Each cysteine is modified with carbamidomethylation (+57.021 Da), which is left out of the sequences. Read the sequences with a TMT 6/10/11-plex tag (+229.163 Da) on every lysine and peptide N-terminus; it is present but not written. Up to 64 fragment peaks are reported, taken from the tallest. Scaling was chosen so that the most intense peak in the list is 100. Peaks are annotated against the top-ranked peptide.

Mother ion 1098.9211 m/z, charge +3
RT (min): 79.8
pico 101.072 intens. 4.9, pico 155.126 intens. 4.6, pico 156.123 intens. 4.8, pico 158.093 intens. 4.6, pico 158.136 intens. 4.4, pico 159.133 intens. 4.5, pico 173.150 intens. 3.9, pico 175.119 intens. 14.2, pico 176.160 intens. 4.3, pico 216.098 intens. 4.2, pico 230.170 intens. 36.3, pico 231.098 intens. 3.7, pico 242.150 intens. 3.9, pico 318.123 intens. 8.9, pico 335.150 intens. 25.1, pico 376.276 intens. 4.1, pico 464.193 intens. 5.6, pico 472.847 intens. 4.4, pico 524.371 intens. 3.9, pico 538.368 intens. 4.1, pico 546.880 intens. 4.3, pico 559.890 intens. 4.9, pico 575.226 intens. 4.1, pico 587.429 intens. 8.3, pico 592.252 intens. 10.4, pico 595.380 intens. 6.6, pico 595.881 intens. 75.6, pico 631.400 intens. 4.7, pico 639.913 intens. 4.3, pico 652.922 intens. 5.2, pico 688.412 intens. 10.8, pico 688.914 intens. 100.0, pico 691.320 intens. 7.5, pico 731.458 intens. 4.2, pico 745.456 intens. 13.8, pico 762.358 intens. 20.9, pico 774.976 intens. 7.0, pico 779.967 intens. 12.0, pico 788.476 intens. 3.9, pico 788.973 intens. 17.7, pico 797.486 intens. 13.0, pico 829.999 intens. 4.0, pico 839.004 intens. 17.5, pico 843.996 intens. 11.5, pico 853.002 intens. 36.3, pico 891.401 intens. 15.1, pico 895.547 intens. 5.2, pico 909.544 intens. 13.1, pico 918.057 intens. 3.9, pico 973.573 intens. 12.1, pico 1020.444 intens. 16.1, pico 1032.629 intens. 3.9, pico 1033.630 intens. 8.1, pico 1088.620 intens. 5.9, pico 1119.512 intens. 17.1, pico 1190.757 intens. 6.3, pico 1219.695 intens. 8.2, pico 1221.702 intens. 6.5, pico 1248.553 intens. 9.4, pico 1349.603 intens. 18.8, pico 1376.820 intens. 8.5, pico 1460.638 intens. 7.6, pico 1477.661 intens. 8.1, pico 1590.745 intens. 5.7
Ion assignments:
mz,ion
101.072,imm Q
158.093,y1-NH3
175.119,y1
216.098,internal SQ
230.170,tag ion
231.098,internal TE
242.150,internal QL
318.123,y2-NH3
335.150,y2
464.193,y3
472.847,b2²⁺
538.368,b3²⁺
575.226,y4-NH3
587.429,b1
592.252,y4
595.881,b4²⁺
631.400,b5²⁺
688.914,b6²⁺
691.320,y5
745.456,b7²⁺
762.358,y6
779.967,b8-H2O²⁺
788.973,b8²⁺
843.996,b9-H2O²⁺
853.002,b9²⁺
891.401,y7
909.544,b10²⁺
973.573,b11²⁺
1020.444,y8
1088.620,b13²⁺
1119.512,y9
1190.757,b4
1248.553,y10
1349.603,y11
1376.820,b6
1460.638,y12-NH3
1477.661,y12
1590.745,y13
Leading candidate: KKMDADLSQLQTEVEEAVQECR (confidence 99%)
Molecular formula: C130[13C]12H239N34[15N]3O47S2
Monoisotopic mass: 3293.7204 Da
Share of listed intensity explained: 79%
Source protein: Myosin-7 (Myh7, Q91Z83)
Protein positions: 1728-1749
Species: Mus musculus
Precursor neutral mass: 3293.741 Da

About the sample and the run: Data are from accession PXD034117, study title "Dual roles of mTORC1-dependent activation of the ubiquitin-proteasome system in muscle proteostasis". The sample comes from Mus musculus. Conditions of this sample: material: skeletal muscle. The peptides come from proteins digested with trypsin. Instrument for these spectra: Q Exactive HF.